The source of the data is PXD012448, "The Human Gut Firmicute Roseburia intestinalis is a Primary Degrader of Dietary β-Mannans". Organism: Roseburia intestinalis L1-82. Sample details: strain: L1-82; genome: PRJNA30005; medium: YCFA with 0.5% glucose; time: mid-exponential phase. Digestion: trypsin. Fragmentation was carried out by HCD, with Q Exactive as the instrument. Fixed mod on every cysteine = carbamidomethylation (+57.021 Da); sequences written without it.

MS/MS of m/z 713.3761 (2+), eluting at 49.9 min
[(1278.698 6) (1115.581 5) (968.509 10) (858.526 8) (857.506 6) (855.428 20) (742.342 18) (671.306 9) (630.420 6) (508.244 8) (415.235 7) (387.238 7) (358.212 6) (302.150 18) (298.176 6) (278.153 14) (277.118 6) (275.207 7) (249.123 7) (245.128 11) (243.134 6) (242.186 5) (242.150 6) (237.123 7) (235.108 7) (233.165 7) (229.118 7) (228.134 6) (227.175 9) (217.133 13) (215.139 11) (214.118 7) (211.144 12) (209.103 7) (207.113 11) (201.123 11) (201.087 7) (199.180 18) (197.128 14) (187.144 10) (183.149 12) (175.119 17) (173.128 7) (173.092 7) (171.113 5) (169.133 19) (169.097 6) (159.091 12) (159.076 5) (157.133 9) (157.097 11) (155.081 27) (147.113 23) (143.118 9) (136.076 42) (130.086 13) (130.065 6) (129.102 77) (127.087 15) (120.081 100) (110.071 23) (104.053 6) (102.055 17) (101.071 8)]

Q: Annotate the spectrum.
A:
  102.06 Imm-E
  104.05 Imm-M
  120.08 Imm-F
  127.09 int GP-28
  129.10 a(2)
  130.09 y(1)-17
  136.08 Imm-Y
  147.11 y(1)
  155.08 int GP
  157.10 b(2)
  199.18 int LL-28
  207.11 int AY-28
  214.12 b(3)
  217.13 int PF-28
  227.18 int LL
  235.11 int AY
  245.13 int PF
  278.15 y(2)
  302.15 int GPF
  358.21 int PFL
  415.24 int GPFL
  508.24 y(4)
  671.31 y(5)
  742.34 y(6)
  855.43 y(7)
  968.51 y(8)
  1115.58 y(9)

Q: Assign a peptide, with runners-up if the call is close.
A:
1) GVGPFLLAYTEMK | near certain

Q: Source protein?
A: Unsaturated rhamnogalacturonyl hydrolase YteR (yteR, A0AAQ2UBL2), residues 359 to 371 (not unique: other genes encoding it, 1).

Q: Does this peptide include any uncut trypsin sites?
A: No.

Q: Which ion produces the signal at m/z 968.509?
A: What appears at m/z 968.509 is y(8), namely the last 8 residues (LLAYTEMK), charge 1+.